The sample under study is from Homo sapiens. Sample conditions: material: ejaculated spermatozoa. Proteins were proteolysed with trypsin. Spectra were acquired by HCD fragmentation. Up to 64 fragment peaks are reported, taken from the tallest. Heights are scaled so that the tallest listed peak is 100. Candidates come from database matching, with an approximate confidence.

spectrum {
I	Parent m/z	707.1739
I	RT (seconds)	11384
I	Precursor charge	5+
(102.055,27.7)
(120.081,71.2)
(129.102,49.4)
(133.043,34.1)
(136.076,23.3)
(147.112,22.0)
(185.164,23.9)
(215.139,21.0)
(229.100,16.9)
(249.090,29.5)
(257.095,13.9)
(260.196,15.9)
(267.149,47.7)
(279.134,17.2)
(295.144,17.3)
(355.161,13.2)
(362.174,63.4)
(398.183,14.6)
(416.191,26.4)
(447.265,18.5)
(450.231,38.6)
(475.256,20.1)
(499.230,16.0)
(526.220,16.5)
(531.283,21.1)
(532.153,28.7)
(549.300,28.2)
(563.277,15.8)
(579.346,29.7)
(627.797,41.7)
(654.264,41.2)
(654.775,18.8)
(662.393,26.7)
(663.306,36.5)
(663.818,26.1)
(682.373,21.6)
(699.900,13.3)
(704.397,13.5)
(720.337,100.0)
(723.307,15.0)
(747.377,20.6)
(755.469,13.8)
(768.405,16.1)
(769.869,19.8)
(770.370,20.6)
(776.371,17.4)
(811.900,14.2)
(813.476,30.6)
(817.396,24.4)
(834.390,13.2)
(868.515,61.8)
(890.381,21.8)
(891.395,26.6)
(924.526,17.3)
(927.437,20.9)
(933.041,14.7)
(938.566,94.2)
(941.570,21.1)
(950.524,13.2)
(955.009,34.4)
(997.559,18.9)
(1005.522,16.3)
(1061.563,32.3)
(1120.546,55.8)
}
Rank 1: GRKPDC[+57.0215]VNPTEANVEEPEQTLLIKPEDIVLK, probable, 90%
Chemical formula: C153H255N41O52S
Calculated monoisotopic mass: 3530.8290 Da
Share of listed intensity explained: 37%
Bond coverage: 13 of 30
From protein: EF-hand domain-containing family member B (EFHB, Q8N7U6)
Precursor neutral mass: 3530.833 Da
Stretches of unproven order: G1-N8, P9-T10, P17-E18, Q19-I23, P25-V29
Peak identities:
* 102.055 = imm(E)
* 129.102 = y1-H2O+
* 133.043 = imm(C(cam))
* 147.112 = y1+
* 260.196 = y2+
* 355.161 = internal PEQ
* 563.277 = b10++
* 579.346 = y15+++
* 627.797 = b11++
* 663.306 = b12++
* 682.373 = internal PEQTLL
* 720.337 = b13++
* 755.469 = y13++
* 769.869 = b14++
* 770.370 = b14++ M+1
* 813.476 = y7+
* 834.390 = b15++
* 868.515 = y15++
* 924.526 = y8-NH3+
* 927.437 = b8+
* 933.041 = y16++
* 941.570 = y8+
* 997.559 = y17++